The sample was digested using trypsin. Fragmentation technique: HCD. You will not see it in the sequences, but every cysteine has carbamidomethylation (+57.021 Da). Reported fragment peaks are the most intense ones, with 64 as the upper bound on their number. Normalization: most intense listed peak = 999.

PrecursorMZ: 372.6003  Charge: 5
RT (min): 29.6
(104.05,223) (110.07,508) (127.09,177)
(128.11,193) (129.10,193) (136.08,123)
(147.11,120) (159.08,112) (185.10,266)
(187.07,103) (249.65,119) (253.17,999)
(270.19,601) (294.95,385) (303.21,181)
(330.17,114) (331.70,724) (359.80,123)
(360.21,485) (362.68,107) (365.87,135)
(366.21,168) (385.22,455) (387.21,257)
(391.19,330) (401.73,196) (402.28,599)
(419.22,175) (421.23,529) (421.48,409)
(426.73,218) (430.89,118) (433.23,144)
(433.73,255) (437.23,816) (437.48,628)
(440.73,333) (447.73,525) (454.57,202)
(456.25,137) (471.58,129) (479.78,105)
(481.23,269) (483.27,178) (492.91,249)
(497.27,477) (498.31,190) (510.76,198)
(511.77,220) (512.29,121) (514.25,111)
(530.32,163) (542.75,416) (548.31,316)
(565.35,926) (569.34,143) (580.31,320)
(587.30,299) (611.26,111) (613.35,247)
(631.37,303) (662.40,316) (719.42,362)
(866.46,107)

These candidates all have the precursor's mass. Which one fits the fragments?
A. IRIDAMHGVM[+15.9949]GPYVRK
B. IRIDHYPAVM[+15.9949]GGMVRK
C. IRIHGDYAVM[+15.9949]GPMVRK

Selected: A, IRIDAMHGVM[+15.9949]GPYVRK.

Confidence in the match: confident
Peaks accounted for:
b2-17: 253.17
y4: 565.35
y5(2+): 331.70
b2: 270.19
y3: 402.28
b8(2+): 447.73
imm. H: 110.07
y6(2+): 360.21
b9(2+): 497.27
RID internal: 385.22
y6: 719.42
y10(2+): 580.31
y10-64(2+): 548.31
y5: 662.40
y10(3+): 387.21
y7(2+): 433.73
y13(3+): 492.91
imm. M: 104.05
y9(2+): 511.77
y12(3+): 454.57
y7-64(2+): 401.73
y1-18: 129.10
b4: 498.31
y2: 303.21
y8(2+): 483.27
b2-17(2+): 127.09
b7(2+): 419.22
b5: 569.34
RIDA internal: 456.25
imm. Y: 136.08
precursor-64(5+): 359.80
y1: 147.11
b4(2+): 249.65
y11(3+): 430.89
DA-28 internal: 159.08
y7: 866.46
y9-64(2+): 479.78
DA internal: 187.07